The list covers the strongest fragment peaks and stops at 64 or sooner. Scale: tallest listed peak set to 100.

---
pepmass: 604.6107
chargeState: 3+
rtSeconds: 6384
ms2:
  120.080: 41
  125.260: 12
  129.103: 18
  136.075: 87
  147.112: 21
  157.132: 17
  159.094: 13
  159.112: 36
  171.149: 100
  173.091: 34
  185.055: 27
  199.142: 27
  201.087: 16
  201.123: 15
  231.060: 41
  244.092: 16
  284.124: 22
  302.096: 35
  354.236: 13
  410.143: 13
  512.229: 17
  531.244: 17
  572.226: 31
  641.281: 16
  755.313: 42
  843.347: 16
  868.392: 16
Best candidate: DDAIAELDTLNEDSYK
Match confidence: fairly confident, 90%
Elemental formula: C76H118N18O33; Share of listed intensity explained: 39%; Cleavages seen: 7 of 15; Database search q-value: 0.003; Stretches of unproven order: I4-T9, D13-Y15
Peaks accounted for:
mz,ion
129.103,y(1)-18
136.075,imm Y
147.112,y(1)
231.060,b(2)
302.096,b(3)
512.229,y(4)
641.281,y(5)
755.313,y(6)
868.392,y(7)

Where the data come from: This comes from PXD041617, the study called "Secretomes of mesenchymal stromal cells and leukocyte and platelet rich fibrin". Organism of origin: Homo sapiens. Digestion of the proteins employed trypsin. Instrument: LTQ Orbitrap Elite, HCD.